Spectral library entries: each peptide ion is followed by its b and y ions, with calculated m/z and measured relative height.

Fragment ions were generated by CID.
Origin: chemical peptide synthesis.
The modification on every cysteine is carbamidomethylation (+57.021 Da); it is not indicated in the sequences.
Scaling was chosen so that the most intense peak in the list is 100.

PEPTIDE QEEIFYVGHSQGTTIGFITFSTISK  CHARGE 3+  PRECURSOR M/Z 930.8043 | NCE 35
[268.158] 2 "y5^2+"
[341.692] 6 "y6^2+"
[347.229] 3 "y3"
[387.151] 6 "b3"
[448.277] 16 "y4"
[500.235] 5 "b4"
[522.292] 5 "y9^2+"
[535.309] 16 "y5"
[552.261] 8 "b9^2+"
[595.777] 13 "b10^2+"
[607.345] 6 "y11^2+"
[647.304] 7 "b5"
[682.377] 21 "y6"
[688.318] 22 "b12^2+"
[708.393] 5 "y13^2+"
[738.841] 23 "b13^2+"
[783.425] 40 "y7"
[789.365] 12 "b14^2+"
[800.933] 20 "y15^2+"
[810.367] 10 "b6"
[844.449] 9 "y16^2+"
[845.907] 26 "b15^2+"
[874.418] 52 "b16^2+"
[896.509] 43 "y8"
[909.435] 40 "b7"
[912.978] 100 "y17^2+"
[941.489] 17 "y18^2+"
[947.952] 2 "b17^2+"
[966.457] 5 "b8"
[991.023] 26 "y19^2+"
[1004.494] 13 "b18^2+"
[1043.577] 39 "y9"
[1055.018] 31 "b19^2+"
[1072.555] 27 "y20^2+"
[1100.599] 87 "y10"
[1103.516] 7 "b9"
[1128.552] 6 "b20^2+"
[1146.089] 42 "y21^2+"
[1172.068] 28 "b21^2+"
[1190.548] 11 "b10"
[1202.631] 18 "y22^2+"
[1213.683] 28 "y11"
[1222.592] 17 "b22^2+"
[1267.152] 21 "y23^2+"
[1279.134] 12 "b23^2+"
[1314.730] 27 "y12"
[1318.606] 8 "b11"
[1322.650] 17 "b24^2+"
[1331.674] 5 "y24^2+"
[1375.628] 9 "b12"
[1415.778] 4 "y13"
[1472.800] 7 "y14"
[1476.675] 6 "b13"
[1577.723] 3 "b14"
[1600.858] 6 "y15"
[1687.890] 7 "y16"
[1690.807] 1 "b15"
[1894.897] 1 "b17"

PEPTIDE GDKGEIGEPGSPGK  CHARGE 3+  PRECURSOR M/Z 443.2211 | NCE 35
[147.113] 1 "y1"
[151.079] 1 "b3^2+"
[151.097] 1 "y3^2+"
[173.056] 1 "b2"
[204.134] 1 "y2"
[223.124] 1 "y5^2+"
[244.111] 1 "b5^2+"
[271.650] 100 "y6^2+"
[300.653] 3 "b6^2+"
[301.151] 5 "b3"
[301.187] 5 "y3"
[329.164] 3 "b7^2+"
[336.172] 2 "y7^2+"
[358.172] 1 "b4"
[364.682] 3 "y8^2+"
[388.219] 1 "y4"
[393.685] 57 "b8^2+"
[421.224] 8 "y9^2+"
[470.722] 1 "b10^2+"
[485.746] 1 "y10^2+"
[487.215] 6 "b5"
[514.238] 2 "b11^2+"
[514.256] 2 "y11^2+"
[542.293] 74 "y6"
[562.765] 1 "b12^2+"
[578.304] 2 "y12^2+"
[600.299] 11 "b6"
[635.817] 1 "y13^2+"
[657.320] 4 "b7"
[671.336] 2 "y7"
[728.357] 1 "y8"
[786.363] 32 "b8"
[841.441] 1 "y9"
[883.416] 1 "b9"
[940.437] 1 "b10"

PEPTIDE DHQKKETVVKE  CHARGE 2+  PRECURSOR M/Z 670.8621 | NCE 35
[253.093] 1 "b2"
[276.155] 6 "y2"
[288.174] 1 "y5^2+"
[319.174] 1 "b5^2+"
[352.695] 1 "y6^2+"
[375.224] 3 "y3"
[381.152] 1 "b3"
[383.696] 1 "b6^2+"
[434.220] 1 "b7^2+"
[483.754] 7 "b8^2+"
[533.288] 6 "b9^2+"
[575.340] 7 "y5"
[597.336] 100 "b10^2+"
[637.342] 3 "b5"
[704.383] 2 "y6"
[766.384] 1 "b6"
[832.477] 1 "y7"
[867.432] 2 "b7"
[960.572] 1 "y8"
[966.500] 5 "b8"
[1065.569] 5 "b9"
[1088.631] 1 "y9"
[1193.664] 9 "b10"
[1225.690] 1 "y10"

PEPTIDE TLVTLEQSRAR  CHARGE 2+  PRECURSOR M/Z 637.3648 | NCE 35
[215.139] 51 "b2"
[246.156] 22 "y2"
[309.178] 19 "y5^2+"
[314.207] 22 "b3"
[373.699] 5 "y6^2+"
[402.257] 7 "y3"
[415.255] 19 "b4"
[430.241] 18 "y7^2+"
[480.765] 37 "y8^2+"
[489.289] 19 "y4"
[528.339] 12 "b5"
[530.299] 69 "y9^2+"
[550.309] 6 "b10^2+"
[586.841] 36 "y10^2+"
[617.348] 100 "y5"
[657.382] 10 "b6"
[746.390] 31 "y6"
[785.440] 5 "b7"
[859.474] 17 "y7"
[872.472] 3 "b8"
[960.522] 39 "y8"
[1028.573] 41 "b9"
[1059.591] 16 "y9"
[1099.611] 64 "b10"
[1172.675] 1 "y10"

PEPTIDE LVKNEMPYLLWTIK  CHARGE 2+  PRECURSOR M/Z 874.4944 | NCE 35
[260.197] 1 "y2"
[341.255] 2 "b3"
[361.245] 4 "y3"
[455.298] 8 "b4"
[488.252] 2 "b8^2+"
[517.308] 1 "y8^2+"
[547.324] 15 "y4"
[584.340] 12 "b5"
[601.336] 3 "b10^2+"
[647.349] 1 "y10^2+"
[660.408] 10 "y5"
[694.376] 1 "b11^2+"
[704.371] 1 "y11^2+"
[715.381] 33 "b6"
[768.418] 100 "y12^2+"
[773.492] 6 "y6"
[801.442] 6 "b13^2+"
[812.433] 6 "b7"
[817.952] 8 "y13^2+"
[936.555] 2 "y7"
[975.497] 2 "b8"
[1033.608] 74 "y8"
[1088.581] 9 "b9"
[1164.649] 30 "y9"
[1201.665] 10 "b10"
[1293.691] 17 "y10"
[1387.744] 5 "b11"
[1407.734] 34 "y11"
[1488.792] 2 "b12"
[1535.829] 3 "y12"
[1601.876] 4 "b13"
[1634.897] 1 "y13"

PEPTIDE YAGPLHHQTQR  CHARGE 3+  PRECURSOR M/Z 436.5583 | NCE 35
[175.119] 1 "y1"
[235.108] 10 "b2"
[266.646] 1 "y4^2+"
[292.129] 1 "b3"
[303.178] 1 "y2"
[320.166] 1 "b6^2+"
[335.175] 1 "y5^2+"
[388.696] 1 "b7^2+"
[403.704] 3 "y6^2+"
[404.225] 3 "y3"
[452.725] 1 "b8^2+"
[460.246] 1 "y7^2+"
[502.266] 1 "b5"
[503.249] 1 "b9^2+"
[508.773] 6 "y8^2+"
[532.284] 1 "y4"
[537.284] 100 "y9^2+"
[567.278] 1 "b10^2+"
[572.802] 24 "y10^2+"
[639.325] 1 "b6"
[669.343] 1 "y5"
[776.384] 1 "b7"
[806.402] 1 "y6"
[919.486] 1 "y7"
[1005.490] 1 "b9"

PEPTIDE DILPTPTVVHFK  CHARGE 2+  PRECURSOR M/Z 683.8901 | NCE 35
[229.118] 14 "b2"
[294.181] 2 "y2"
[342.202] 12 "b3"
[414.242] 12 "y7^2+"
[431.240] 3 "y3"
[439.255] 1 "b4"
[464.766] 1 "y8^2+"
[513.293] 100 "y9^2+"
[530.309] 3 "y4"
[537.303] 2 "b10^2+"
[540.303] 2 "b5"
[569.835] 57 "y10^2+"
[610.837] 1 "b11^2+"
[626.377] 2 "y11^2+"
[629.377] 1 "y5"
[637.356] 1 "b6"
[730.425] 1 "y6"
[738.403] 1 "b7"
[827.477] 30 "y7"
[837.472] 2 "b8"
[928.525] 4 "y8"
[936.540] 2 "b9"
[1025.578] 97 "y9"
[1073.599] 2 "b10"
[1138.662] 2 "y10"
[1220.667] 1 "b11"

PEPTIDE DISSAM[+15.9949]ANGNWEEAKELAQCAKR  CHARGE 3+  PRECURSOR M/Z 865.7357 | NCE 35
[303.214] 1 "y2"
[316.150] 3 "b3"
[331.674] 1 "y5^2+"
[367.192] 3 "y6^2+"
[374.251] 2 "y3"
[403.182] 2 "b4"
[474.219] 8 "b5"
[488.256] 2 "y8^2+"
[534.282] 3 "y4"
[552.303] 3 "y9^2+"
[621.255] 4 "b6"
[652.343] 4 "y11^2+"
[662.340] 6 "y5"
[692.292] 13 "b7"
[716.864] 5 "y12^2+"
[733.377] 13 "y6"
[806.335] 10 "b8"
[809.904] 21 "y13^2+"
[810.852] 11 "b15^2+"
[846.461] 17 "y7"
[895.436] 59 "y15^2+"
[952.458] 97 "y16^2+"
[967.433] 3 "b18^2+"
[975.504] 7 "y8"
[977.399] 4 "b10"
[987.976] 100 "y17^2+"
[1031.463] 3 "b19^2+"
[1097.012] 50 "y19^2+"
[1103.599] 3 "y9"
[1111.478] 4 "b20^2+"
[1140.528] 31 "y20^2+"
[1163.479] 3 "b11"
[1174.636] 3 "y10"
[1211.044] 1 "b22^2+"
[1240.586] 1 "y22^2+"
[1292.521] 1 "b12"
[1303.679] 1 "y11"
[1421.564] 1 "b13"
[1432.721] 1 "y12"
[1492.601] 2 "b14"
[1618.801] 1 "y13"
[1749.738] 1 "b16"
[1789.865] 1 "y15"
[1862.823] 1 "b17"

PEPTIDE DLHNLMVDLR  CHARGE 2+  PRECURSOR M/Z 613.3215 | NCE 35
[175.119] 2 "y1"
[229.118] 3 "b2"
[288.203] 100 "y2"
[297.156] 1 "b5^2+"
[317.173] 1 "y5^2+"
[366.177] 16 "b3"
[373.715] 1 "y6^2+"
[403.230] 9 "y3"
[412.210] 1 "b7^2+"
[430.737] 1 "y7^2+"
[469.724] 1 "b8^2+"
[480.220] 14 "b4"
[499.266] 98 "y8^2+"
[502.298] 11 "y4"
[526.266] 2 "b9^2+"
[555.808] 19 "y9^2+"
[593.304] 22 "b5"
[633.339] 29 "y5"
[724.345] 14 "b6"
[746.423] 22 "y6"
[823.413] 18 "b7"
[860.466] 49 "y7"
[938.440] 73 "b8"
[997.525] 9 "y8"
[1051.524] 3 "b9"
[1110.609] 1 "y9"

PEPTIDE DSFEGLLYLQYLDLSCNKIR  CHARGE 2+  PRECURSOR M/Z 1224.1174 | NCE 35
[350.135] 1 "b3"
[416.298] 2 "y3"
[479.177] 1 "b4"
[530.341] 4 "y4"
[536.199] 2 "b5"
[641.335] 1 "y10^2+"
[649.283] 8 "b6"
[690.372] 10 "y5"
[705.364] 1 "y11^2+"
[762.367] 12 "b7"
[777.404] 32 "y6"
[843.438] 8 "y13^2+"
[890.488] 100 "y7"
[899.980] 15 "y14^2+"
[925.430] 17 "b8"
[956.522] 5 "y15^2+"
[1005.515] 50 "y8"
[1038.514] 14 "b9"
[1049.554] 6 "y17^2+"
[1080.520] 2 "b18^2+"
[1118.599] 35 "y9"
[1123.088] 5 "y18^2+"
[1137.062] 1 "b19^2+"
[1281.662] 58 "y10"
[1329.636] 15 "b11"
[1409.721] 46 "y11"
[1442.720] 5 "b12"
[1522.805] 59 "y12"
[1557.747] 7 "b13"
[1670.831] 3 "b14"
[1685.868] 49 "y13"
[1757.863] 1 "b15"
[1798.952] 13 "y14"
[1912.036] 1 "y15"
[1917.894] 1 "b16"
[1969.057] 2 "y16"

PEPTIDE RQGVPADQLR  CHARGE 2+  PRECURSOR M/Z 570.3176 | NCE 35
[175.119] 7 "y1"
[285.167] 2 "b2"
[288.203] 1 "y2"
[305.177] 1 "b6^2+"
[342.188] 2 "b3"
[350.193] 2 "y6^2+"
[362.690] 1 "b7^2+"
[416.262] 77 "y3"
[426.720] 2 "b8^2+"
[428.238] 1 "y8^2+"
[441.257] 19 "b4"
[483.262] 3 "b9^2+"
[492.267] 1 "y9^2+"
[531.289] 4 "y4"
[538.310] 7 "b5"
[602.326] 1 "y5"
[609.347] 5 "b6"
[699.378] 15 "y6"
[724.374] 100 "b7"
[798.447] 2 "y7"
[852.432] 10 "b8"
[855.468] 9 "y8"
[965.516] 15 "b9"
[983.527] 14 "y9"

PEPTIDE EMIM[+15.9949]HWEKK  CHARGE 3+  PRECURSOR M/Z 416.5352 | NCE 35
[138.108] 15 "y2^2+"
[147.113] 8 "y1"
[261.090] 5 "b2"
[275.208] 21 "y2"
[295.668] 8 "y4^2+"
[329.638] 18 "b5^2+"
[364.198] 29 "y5^2+"
[374.174] 7 "b3"
[404.250] 2 "y3"
[422.678] 1 "b6^2+"
[437.716] 72 "y6^2+"
[487.199] 11 "b7^2+"
[494.258] 100 "y7^2+"
[521.210] 1 "b4"
[551.246] 23 "b8^2+"
[559.778] 6 "y8^2+"
[590.330] 2 "y4"
[658.269] 3 "b5"
[727.389] 1 "y5"
[973.391] 1 "b7"

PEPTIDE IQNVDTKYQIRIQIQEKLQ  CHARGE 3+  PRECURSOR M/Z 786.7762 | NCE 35
[242.150] 5 "b2"
[259.153] 1 "y4^2+"
[260.160] 4 "y2"
[323.182] 1 "y5^2+"
[356.193] 6 "b3"
[379.724] 1 "y6^2+"
[388.255] 4 "y3"
[400.219] 1 "b7^2+"
[455.261] 5 "b4"
[500.295] 2 "y8^2+"
[517.298] 2 "y4"
[545.780] 1 "b9^2+"
[570.288] 5 "b5"
[578.346] 5 "y9^2+"
[602.322] 1 "b10^2+"
[634.888] 4 "y10^2+"
[645.357] 3 "y5"
[671.336] 3 "b6"
[680.373] 5 "b11^2+"
[698.917] 6 "y11^2+"
[758.441] 5 "y6"
[780.449] 1 "y12^2+"
[799.431] 2 "b7"
[800.944] 6 "b13^2+"
[844.496] 12 "y13^2+"
[857.486] 11 "b14^2+"
[886.499] 4 "y7"
[895.020] 34 "y14^2+"
[921.515] 21 "b15^2+"
[952.534] 53 "y15^2+"
[962.494] 3 "b8"
[986.037] 44 "b16^2+"
[999.583] 3 "y8"
[1002.068] 24 "y16^2+"
[1050.084] 72 "b17^2+"
[1059.089] 100 "y17^2+"
[1090.553] 3 "b9"
[1106.626] 26 "b18^2+"
[1123.119] 1 "y18^2+"
[1155.684] 1 "y9"
[1203.637] 2 "b10"
[1268.769] 1 "y10"
[1359.738] 2 "b11"
[1396.827] 1 "y11"
[1472.822] 1 "b12"
[1559.890] 1 "y12"
[1600.881] 1 "b13"
[1713.965] 1 "b14"
[1842.023] 1 "b15"
[1971.066] 1 "b16"